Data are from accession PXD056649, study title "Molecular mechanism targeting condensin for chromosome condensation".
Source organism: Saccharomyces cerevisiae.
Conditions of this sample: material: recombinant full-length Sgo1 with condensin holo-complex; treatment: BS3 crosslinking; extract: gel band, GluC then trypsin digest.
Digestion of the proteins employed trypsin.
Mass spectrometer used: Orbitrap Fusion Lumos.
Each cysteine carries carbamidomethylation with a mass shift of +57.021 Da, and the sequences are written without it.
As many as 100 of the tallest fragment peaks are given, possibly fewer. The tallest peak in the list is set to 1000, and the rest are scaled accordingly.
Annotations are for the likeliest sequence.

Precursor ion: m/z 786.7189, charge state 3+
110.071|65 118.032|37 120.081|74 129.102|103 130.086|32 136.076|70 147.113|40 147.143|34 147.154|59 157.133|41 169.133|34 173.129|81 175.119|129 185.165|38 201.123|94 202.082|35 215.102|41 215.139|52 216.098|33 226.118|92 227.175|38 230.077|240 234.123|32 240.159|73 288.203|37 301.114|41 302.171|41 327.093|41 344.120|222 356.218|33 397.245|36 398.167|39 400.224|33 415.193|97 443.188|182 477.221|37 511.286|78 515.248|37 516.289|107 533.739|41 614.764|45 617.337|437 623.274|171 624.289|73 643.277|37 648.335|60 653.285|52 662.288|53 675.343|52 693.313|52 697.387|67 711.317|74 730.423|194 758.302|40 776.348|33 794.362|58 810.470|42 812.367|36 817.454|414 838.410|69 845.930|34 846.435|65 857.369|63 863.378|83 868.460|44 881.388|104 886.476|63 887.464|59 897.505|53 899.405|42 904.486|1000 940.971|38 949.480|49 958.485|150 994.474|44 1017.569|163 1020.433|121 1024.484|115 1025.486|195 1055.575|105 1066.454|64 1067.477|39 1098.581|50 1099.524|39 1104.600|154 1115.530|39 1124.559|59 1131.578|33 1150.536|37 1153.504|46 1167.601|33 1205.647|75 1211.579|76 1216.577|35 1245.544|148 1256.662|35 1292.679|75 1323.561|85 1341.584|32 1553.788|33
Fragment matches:
| m/z | ion |
|---|---|
| 110.071 | H immonium |
| 120.081 | F immonium |
| 173.129 | int(SI-CO) |
| 175.119 | y1 |
| 201.123 | int(SI) |
| 202.082 | a2 |
| 215.139 | int(LT) |
| 216.098 | int(TN) |
| 226.118 | int(PQ) |
| 230.077 | b2 |
| 288.203 | y2 |
| 302.171 | int(TSI) |
| 327.093 | b3-NH3 |
| 344.120 | b3 |
| 400.224 | y7-H2O(2+) |
| 415.193 | a4 |
| 443.188 | b4 |
| 477.221 | int(PQHN) |
| 516.289 | y4 |
| 533.739 | b9(2+) |
| 617.337 | y5 |
| 624.289 | int(PQHNF) |
| 662.288 | b12-H2O(2+) |
| 711.317 | int(PQHNFS) |
| 730.423 | y6 |
| 817.454 | y7 |
| 845.930 | y15(2+) |
| 846.435 | y15(2+) iso1 |
| 886.476 | y8-H2O |
| 887.464 | y8-NH3 |
| 904.486 | y8 |
| 949.480 | y17-H2O(2+) |
| 958.485 | y17(2+) |
| 1017.569 | y9 |
| 1104.600 | y10 |
| 1153.504 | b10 |
| 1205.647 | y11 |
| 1292.679 | y12 |
| 1323.561 | b12-H2O |
| 1341.584 | b12 |
| 1553.788 | y14 |
Sequence: DNNVPQHNFSTSISSLTNNLR - 0.99
Modified residues: none | Backbone bonds with an ion: 16 of 20 | Protein's organism: Saccharomyces cerevisiae | Residues the ladder does not order: D1-N2, P5-Q6, N8-F9